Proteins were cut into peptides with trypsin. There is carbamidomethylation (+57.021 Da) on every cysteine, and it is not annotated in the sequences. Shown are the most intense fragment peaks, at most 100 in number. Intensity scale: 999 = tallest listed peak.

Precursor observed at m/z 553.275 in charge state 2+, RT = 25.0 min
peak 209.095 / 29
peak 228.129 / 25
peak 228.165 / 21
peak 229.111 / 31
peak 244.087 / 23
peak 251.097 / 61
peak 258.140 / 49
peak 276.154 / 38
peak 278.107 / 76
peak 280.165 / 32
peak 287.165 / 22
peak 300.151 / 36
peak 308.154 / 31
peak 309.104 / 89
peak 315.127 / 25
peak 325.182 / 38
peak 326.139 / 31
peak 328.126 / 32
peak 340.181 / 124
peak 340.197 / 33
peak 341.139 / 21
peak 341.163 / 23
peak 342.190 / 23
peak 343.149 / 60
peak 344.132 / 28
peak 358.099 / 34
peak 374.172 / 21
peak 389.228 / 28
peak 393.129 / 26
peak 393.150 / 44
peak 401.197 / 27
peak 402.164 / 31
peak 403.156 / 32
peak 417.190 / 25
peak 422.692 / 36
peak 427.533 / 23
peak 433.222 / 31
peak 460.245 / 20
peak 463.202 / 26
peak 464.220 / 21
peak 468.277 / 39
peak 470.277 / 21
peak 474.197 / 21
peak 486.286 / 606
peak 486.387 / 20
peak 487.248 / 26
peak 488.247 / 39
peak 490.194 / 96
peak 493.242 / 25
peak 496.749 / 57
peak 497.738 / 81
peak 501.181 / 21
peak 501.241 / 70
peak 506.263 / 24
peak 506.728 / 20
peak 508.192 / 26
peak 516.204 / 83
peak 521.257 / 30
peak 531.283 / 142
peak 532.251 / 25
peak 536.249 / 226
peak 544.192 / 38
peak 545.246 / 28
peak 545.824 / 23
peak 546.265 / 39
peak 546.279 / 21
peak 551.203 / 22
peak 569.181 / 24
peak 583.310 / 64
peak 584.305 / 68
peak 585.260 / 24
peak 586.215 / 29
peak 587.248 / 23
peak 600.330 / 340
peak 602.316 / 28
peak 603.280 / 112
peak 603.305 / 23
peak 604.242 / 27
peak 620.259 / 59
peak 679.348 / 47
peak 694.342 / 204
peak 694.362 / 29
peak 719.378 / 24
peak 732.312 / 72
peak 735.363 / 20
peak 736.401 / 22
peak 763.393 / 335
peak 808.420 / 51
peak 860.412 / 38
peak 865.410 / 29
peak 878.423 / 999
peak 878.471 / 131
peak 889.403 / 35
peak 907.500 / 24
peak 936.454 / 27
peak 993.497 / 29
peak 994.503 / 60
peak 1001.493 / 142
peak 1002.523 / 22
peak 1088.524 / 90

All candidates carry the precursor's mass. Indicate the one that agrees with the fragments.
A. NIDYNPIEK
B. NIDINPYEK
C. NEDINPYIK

Answer: A

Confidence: confident
Marked peaks: 228.129 b2; 258.140 y2-H2O; 276.154 y2; 325.182 int(NPI); 326.139 b3-NH3; 468.277 y4-H2O; 486.286 y4; 487.248 y8-H2O 2+; 488.247 int(YNPI); 583.310 y5-NH3; 600.330 y5; 620.259 b5; 763.393 y6; 860.412 y7-H2O; 878.423 y7